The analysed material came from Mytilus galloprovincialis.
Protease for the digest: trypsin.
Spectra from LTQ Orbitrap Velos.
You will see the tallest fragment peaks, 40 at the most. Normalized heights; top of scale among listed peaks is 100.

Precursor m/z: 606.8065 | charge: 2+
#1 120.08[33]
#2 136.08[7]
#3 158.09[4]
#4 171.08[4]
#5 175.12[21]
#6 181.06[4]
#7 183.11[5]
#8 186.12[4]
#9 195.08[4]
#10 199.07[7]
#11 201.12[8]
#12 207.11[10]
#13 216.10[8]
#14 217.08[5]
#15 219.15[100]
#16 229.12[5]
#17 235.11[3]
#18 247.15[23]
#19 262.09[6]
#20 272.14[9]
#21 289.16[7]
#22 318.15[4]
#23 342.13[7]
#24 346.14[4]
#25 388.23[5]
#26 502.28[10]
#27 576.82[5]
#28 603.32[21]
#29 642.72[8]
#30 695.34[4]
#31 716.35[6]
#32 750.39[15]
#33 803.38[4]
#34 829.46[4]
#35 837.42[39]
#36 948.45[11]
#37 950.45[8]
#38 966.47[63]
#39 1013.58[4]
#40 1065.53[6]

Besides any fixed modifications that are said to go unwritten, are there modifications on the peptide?
None.

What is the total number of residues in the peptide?
10 amino acid residues.

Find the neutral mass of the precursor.
In daltons, 1211.598, from (m/z − 1.00728) × 2.

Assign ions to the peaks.
F immonium 120.08 | y1-17 158.09 | y1 175.12 | int ES-18 199.07 | int VE-28 201.12 | int SF-28 207.11 | int TN 216.10 | int ES 217.08 | a2 219.15 | int VE 229.12 | int SF 235.11 | b2 247.15 | y2-17 272.14 | y2 289.16 | y3 388.23 | y4 502.28 | y5 603.32 | y6 750.39 | y7 837.42 | y8-18 948.45 | y8 966.47 | y9 1065.53

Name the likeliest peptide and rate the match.
FVESFTNVNR (0.99)

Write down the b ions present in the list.
b2.